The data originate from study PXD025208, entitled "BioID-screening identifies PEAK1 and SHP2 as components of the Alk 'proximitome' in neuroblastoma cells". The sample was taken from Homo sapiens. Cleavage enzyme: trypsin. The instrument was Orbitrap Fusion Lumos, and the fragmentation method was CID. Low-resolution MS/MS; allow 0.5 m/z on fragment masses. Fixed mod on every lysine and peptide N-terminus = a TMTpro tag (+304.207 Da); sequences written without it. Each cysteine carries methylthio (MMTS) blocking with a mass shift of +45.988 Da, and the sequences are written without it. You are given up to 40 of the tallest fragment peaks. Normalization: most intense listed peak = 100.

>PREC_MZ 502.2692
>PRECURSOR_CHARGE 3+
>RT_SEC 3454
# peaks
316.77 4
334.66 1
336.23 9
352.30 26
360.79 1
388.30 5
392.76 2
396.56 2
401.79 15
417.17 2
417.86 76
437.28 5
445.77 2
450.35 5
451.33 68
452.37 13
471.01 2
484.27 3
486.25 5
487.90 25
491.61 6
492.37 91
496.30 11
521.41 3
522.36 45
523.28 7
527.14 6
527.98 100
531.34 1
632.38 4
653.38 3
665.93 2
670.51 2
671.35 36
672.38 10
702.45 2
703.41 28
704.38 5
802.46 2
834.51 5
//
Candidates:
1) ANAAAMCAK | 99%
Calculated monoisotopic mass: 1503.7857 Da
Error: +0.0 ppm
Intensity explained: 88%
Backbone bonds with an ion: 5 of 8
Source protein: Protein SON (SON, P18583)
Protein's organism: Homo sapiens
Observed mass: 1503.786 Da
Residues the ladder does not order: A1-A4
Fragment annotation: 316.77 [b4(2+)], 336.23 [y3(2+)], 352.30 [b5(2+)], 401.79 [y4(2+)], 417.86 [b6(2+)], 437.28 [y5(2+)], 451.33 [y1], 452.37 [y1 isotope], 492.37 [b7(2+)], 496.30 [precursor-H2O(3+)], 522.36 [y2], 523.28 [y2 isotope], 527.98 [b8(2+)], 632.38 [b4], 653.38 [y3-H2O], 671.35 [y3], 672.38 [y3 isotope], 703.41 [b5], 704.38 [b5 isotope], 802.46 [y4], 834.51 [b6]